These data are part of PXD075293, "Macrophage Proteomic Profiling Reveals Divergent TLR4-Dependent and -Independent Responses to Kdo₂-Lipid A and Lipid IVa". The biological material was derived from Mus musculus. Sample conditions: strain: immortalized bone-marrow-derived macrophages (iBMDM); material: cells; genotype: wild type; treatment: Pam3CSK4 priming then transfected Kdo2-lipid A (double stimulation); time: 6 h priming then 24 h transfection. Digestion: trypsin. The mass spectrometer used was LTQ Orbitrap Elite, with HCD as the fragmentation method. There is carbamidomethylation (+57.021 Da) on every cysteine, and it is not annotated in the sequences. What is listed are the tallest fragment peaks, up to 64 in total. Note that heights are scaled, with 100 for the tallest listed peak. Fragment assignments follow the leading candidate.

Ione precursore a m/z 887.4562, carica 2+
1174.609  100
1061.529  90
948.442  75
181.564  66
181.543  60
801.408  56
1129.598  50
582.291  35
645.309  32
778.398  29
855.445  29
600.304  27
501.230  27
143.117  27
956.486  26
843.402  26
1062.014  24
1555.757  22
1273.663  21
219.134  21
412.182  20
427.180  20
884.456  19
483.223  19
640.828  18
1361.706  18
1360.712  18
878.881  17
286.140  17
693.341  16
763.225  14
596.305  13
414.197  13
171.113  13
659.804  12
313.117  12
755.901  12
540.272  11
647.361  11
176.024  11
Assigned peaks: 143.117 a2; 171.113 b2; 219.134 y2; 286.140 b3; 414.197 b4; 427.180 internal PEAE; 483.223 b5-18; 501.230 b5; 582.291 b6-18; 600.304 b6; 645.309 y6; 778.398 b14^2+; 801.408 y7; 948.442 y8; 956.486 b9-17; 1061.529 y9; 1129.598 b10; 1174.609 y10; 1273.663 y11; 1360.712 y12; 1361.706 y12 isotope; 1555.757 b14
Top candidate: AVDQSVLLM[Oxidation]RPEAELS 99%
Formula: C75H128N20O27S | Theoretical neutral mass: 1772.8979 Da | Bond coverage: 10 of 15 | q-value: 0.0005 | Cleavage: one end was not made by the enzyme | Residues the ladder does not order: A1-V2, P11-E14, L15-S16